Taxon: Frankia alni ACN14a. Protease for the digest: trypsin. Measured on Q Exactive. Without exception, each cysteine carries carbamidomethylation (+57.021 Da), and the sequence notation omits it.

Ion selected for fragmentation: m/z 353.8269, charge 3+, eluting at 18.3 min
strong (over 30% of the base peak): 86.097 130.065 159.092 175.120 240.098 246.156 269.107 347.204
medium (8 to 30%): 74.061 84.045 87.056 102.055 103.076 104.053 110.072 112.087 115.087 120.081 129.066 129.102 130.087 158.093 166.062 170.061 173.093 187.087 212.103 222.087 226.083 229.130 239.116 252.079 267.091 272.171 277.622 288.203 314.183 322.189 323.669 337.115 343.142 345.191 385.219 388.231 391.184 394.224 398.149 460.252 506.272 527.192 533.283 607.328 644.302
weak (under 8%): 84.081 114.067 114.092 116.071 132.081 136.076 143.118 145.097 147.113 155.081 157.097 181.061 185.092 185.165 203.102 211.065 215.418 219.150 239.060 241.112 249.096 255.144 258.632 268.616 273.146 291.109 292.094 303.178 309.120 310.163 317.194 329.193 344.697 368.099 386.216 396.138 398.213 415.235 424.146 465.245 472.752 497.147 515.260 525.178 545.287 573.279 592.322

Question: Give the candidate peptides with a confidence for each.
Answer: MHEEWTAR
ID confidence: 0.99

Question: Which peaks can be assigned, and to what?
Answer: 74.061 is Imm-T | 84.045 is Imm-E-H2O | 102.055 is Imm-E | 104.053 is Imm-M | 110.072 is Imm-H | 112.087 is Imm-R-NH3 | 158.093 is y1-NH3 | 159.092 is Imm-W | 175.120 is y1 | 229.130 is y2-NH3 | 241.112 is a2 | 246.156 is y2 | 258.632 is y4-NH3++ | 269.107 is b2 | 329.193 is y3-H2O | 347.204 is y3 | 398.149 is b3 | 527.192 is b4 | 533.283 is y4

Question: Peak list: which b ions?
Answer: b2, b3 and b4.

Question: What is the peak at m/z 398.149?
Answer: The identity of the m/z 398.149 peak is b3: the first 3 residues (MHE), charge 1+.

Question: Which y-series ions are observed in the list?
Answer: y1, y2, y3 and y4.

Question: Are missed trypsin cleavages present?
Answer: Missed sites: 0.